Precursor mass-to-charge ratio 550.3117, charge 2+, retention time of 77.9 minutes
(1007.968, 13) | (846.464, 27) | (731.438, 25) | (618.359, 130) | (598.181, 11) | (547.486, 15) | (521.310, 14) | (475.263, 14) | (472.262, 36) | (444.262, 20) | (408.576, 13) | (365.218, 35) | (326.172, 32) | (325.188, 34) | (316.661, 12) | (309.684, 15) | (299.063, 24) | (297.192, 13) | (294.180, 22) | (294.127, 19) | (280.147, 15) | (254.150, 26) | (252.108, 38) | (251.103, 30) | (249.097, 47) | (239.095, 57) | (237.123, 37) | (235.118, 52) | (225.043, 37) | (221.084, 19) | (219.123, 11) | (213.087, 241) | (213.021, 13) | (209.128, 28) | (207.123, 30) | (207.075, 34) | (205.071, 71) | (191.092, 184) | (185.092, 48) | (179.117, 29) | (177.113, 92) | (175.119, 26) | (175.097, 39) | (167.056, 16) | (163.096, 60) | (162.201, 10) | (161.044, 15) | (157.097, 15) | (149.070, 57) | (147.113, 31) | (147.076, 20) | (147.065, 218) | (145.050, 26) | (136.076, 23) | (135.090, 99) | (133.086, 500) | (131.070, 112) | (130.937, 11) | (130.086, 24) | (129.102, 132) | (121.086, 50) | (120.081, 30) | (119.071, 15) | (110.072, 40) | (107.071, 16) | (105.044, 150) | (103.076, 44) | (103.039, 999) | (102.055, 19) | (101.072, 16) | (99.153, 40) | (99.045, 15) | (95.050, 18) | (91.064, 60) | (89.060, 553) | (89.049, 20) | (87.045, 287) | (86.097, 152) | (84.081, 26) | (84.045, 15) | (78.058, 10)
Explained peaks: Imm-K-NH3 at 84.081, Imm-L/I at 86.097, Imm-F at 120.081, a(2) at 129.102, y(1)-NH3 at 130.086, y(1) at 147.113, b(2) at 157.097, b(3) at 254.150, y(2) at 294.180, y(6)++ at 309.684, y(3) at 365.218, y(9)++ at 472.262, y(5) at 521.310, y(6) at 618.359, y(7) at 731.438, y(8) at 846.464
Shortlist:
1. GVPDIPGVAFK, 0.90
Modifications: none
Formula: C52H82N12O14
Error: +1.4 ppm
Bonds covered: 8 of 10
Precursor neutral mass: 1098.609 Da

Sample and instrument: Digest: trypsin. Fragmentation used: HCD.